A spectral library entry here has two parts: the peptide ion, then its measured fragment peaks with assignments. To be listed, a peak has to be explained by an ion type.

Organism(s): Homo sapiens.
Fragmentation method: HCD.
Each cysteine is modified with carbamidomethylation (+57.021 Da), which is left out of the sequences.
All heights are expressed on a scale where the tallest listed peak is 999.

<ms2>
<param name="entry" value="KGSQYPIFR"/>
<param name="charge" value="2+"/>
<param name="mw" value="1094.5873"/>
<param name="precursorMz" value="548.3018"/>
<MZ>120.0809 136.0756 158.0918 169.0972 175.1189 186.1232 216.0977 305.1600 322.1862 384.1873 515.2971 532.3258 539.2971 539.7908 564.2757 695.3875 774.4114 806.4196 823.4459 892.4641 910.4802 949.4844 950.4835 967.4983</MZ>
<I>148 249 47 69 386 108 247 62 51 48 74 486 148 221 55 357 64 54 111 44 291 48 52 999</I>
<assignment>"immonium F" "immonium Y" "y1-NH3" "b2-NH3" "y1" "b2" "int. SQ" "y2-NH3" "y2" "b4-NH3" "y4-NH3" "y4" "prec-H2O++" "prec-NH3++" "b5" "y5" "b7" "y6-NH3" "y6" "y7-H2O" "y7" "y8-H2O" "y8-NH3" "y8"</assignment>
</ms2>
Chance of being right: 99%

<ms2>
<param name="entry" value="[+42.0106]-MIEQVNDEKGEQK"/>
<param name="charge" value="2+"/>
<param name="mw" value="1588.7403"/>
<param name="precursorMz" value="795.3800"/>
<MZ>129.1025 130.0869 147.1130 174.0564 215.1404 240.0988 243.1347 257.1615 258.1103 258.1435 275.1717 287.1436 371.1934 416.1866 461.2370 544.2454 579.2789 587.7921 589.3342 643.3072 652.3103 700.3541 708.8553 718.3732 786.3817 786.8677 833.4035 930.4244 947.4446 1046.5206 1157.5382 1174.5804 1303.5999 1315.5955</MZ>
<I>212 44 92 98 72 213 482 79 124 183 200 670 316 547 355 261 332 191 268 441 269 115 338 336 96 285 263 208 999 755 285 258 467 221</I>
<assignment>"y1-H2O" "y1-NH3" "y1" "b1" "int. IE-CO" "int. EQ-H2O" "int. IE" "y2-H2O" "int. EQ" "y2-NH3" "y2" "b2" "int. IEQ" "b3" "y4" "b4" "y10-NH3++" "y10++" "y5" "b5" "y11++" "y6-H2O" "y12++" "y6" "prec-H2O++" "prec-NH3++" "y7" "y8-NH3" "y8" "y9" "y10-NH3" "y10" "y11" "b11"</assignment>
</ms2>
Chance of being right: 99%

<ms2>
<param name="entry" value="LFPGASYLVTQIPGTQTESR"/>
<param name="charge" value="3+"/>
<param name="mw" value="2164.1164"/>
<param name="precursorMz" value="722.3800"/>
<MZ>120.0814 136.0762 155.0819 175.1195 212.1037 226.1194 230.1143 233.1656 261.1609 262.1508 429.2110 438.2157 476.2154 492.2434 589.3003 736.3695 778.3721 849.4542 857.4155 858.4037 875.4238 948.5225 988.5103 1116.5684 1217.6184</MZ>
<I>219 137 27 56 29 25 91 145 61 50 71 247 41 34 126 28 84 38 43 33 999 38 61 29 36</I>
<assignment>"immonium F" "immonium Y" "int. PG" "y1" "int. TQ-H2O" "int. PGA" "int. TQ" "a2" "b2" "y2" "y8-H2O++" "y8++" "int. PGASY" "y4" "int. PGASYL" "b7" "y7" "b8" "y8-H2O" "y8-NH3" "y8" "b9" "y9" "y10" "y11"</assignment>
</ms2>
Chance of being right: 99%

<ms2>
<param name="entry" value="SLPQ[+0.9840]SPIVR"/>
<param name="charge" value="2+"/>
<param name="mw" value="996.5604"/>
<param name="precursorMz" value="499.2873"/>
<MZ>173.1285 175.1189 199.1077 201.1234 227.1025 242.6656 257.1603 274.1872 277.1750 296.1218 298.1750 314.1339 387.2716 390.2240 399.2301 467.2993 484.3242 553.3446 554.3304 571.3566 682.3876 700.3996 780.4193 797.4524</MZ>
<I>661 106 241 133 279 11 19 28 19 17 20 126 25 175 918 36 352 42 23 999 85 427 11 852</I>
<assignment>"a2" "y1" "int. PQ[+0.9840]-CO" "b2" "int. PQ[+0.9840]" "y4++" "y2-NH3" "y2" "y5-H2O++" "int. PQ[+0.9840]S-H2O" "b3" "int. PQ[+0.9840]S" "y3" "y7-H2O++" "y7++" "y4-NH3" "y4" "y5-H2O" "y5-NH3" "y5" "y6-H2O" "y6" "y7-NH3" "y7"</assignment>
</ms2>
Chance of being right: 99%

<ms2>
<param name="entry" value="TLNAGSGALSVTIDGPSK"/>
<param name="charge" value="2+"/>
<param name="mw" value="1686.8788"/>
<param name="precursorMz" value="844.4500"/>
<MZ>129.1022 147.1116 158.0913 186.0865 187.1435 215.1386 243.1080 329.1817 388.2160 400.2166 503.2458 717.3762 816.4318 903.4739 1016.5687 1087.6097 1144.6200 1231.6476 1288.6752 1359.7168 1473.7518</MZ>
<I>153 180 196 487 999 685 124 220 819 127 731 599 149 579 509 198 624 437 966 419 143</I>
<assignment>"y1-H2O" "y1" "int. NA-CO" "int. NA" "a2" "b2" "int. NAG" "b3" "y4" "b4" "y5" "y7" "y8" "y9" "y10" "y11" "y12" "y13" "y14" "y15" "y16"</assignment>
</ms2>
Chance of being right: 99%